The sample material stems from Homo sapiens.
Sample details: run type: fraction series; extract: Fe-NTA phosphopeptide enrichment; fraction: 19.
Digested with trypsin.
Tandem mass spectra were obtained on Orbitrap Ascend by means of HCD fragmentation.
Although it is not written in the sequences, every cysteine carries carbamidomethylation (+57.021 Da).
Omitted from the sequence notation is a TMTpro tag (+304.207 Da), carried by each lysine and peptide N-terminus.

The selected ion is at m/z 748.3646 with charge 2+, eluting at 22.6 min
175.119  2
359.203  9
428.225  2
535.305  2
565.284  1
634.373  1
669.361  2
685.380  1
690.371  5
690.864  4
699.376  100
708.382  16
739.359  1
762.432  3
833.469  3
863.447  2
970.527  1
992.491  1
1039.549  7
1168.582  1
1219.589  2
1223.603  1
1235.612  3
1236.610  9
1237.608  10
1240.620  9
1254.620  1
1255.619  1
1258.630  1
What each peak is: 175.119 y1; 359.203 y3; 535.305 b2; 634.373 b3; 762.432 b4; 833.469 b5; 970.527 b6; 428.225 y4-H3PO4; 565.284 y5-H3PO4; 863.447 y8-H3PO4; 992.491 y9-H3PO4; 1039.549 b7-H3PO4; 699.376 prec-H3PO4++; 739.359 prec-H2O++
Potential peptides:
- TEVQAHS(+79.97)PSR	confident, 99%
Elemental formula: C53[13C]7H100N17[15N]2O23P | Precursor mass error: -0.4 ppm | Share of listed intensity explained: 67% | Bonds covered: 7 of 9 | From protein: Microtubule-associated protein 2 (MAP2, P11137) | Protein's organism: Homo sapiens | Order not shown by the fragments: T1-E2, P8-S9